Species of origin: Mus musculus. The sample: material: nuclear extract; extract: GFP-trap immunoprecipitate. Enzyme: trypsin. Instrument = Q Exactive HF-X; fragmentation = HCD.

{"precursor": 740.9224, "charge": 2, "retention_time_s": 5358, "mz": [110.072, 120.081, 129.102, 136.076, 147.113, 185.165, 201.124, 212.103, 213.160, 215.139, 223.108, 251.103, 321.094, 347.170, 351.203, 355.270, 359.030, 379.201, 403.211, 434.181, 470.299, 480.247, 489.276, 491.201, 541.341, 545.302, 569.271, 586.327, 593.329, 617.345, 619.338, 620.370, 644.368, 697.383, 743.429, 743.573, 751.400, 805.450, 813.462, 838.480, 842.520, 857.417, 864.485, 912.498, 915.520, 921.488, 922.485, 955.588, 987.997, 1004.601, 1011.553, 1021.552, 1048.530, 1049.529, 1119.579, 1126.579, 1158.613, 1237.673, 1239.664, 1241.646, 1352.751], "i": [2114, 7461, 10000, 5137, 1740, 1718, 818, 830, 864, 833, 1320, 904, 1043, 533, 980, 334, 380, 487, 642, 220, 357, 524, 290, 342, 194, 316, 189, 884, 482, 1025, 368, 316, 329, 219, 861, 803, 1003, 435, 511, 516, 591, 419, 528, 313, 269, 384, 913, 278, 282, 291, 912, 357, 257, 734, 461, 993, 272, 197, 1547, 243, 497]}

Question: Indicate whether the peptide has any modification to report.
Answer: No, nothing to report.

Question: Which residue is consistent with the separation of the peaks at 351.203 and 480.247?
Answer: Spacing 129.044 -> glutamate (E), residue mass 129.043.

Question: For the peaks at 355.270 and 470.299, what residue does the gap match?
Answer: The gap is 115.029, which matches aspartate (D), residue mass 115.027.

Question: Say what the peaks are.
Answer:
147.113: y1 +K
351.203: y3 +GF
480.247: y4 +E
593.329: y5 +L
751.400: y7 +SA
864.485: y8 +L
1011.553: y9 +F
1126.579: y10 +D
1239.664: y11 +I
1352.751: y12 +I
355.270: b3 +KII
470.299: b4 +D
129.102: y1-H2O
120.081: imm(F)

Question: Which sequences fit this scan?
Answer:
1) KIIDFLSALEGFK	99%

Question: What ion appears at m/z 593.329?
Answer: The signal at m/z 593.329 is annotated y5: the last 5 residues (LEGFK), charge 1+.

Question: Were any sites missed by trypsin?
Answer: The count is 1, after K1.

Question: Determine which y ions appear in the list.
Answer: y1, y3, y4, y5, y7, y8, y9, y10, y11 and y12.

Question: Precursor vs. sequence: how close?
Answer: The mass error is -2.3 ppm, as the calculated m/z is 740.9241.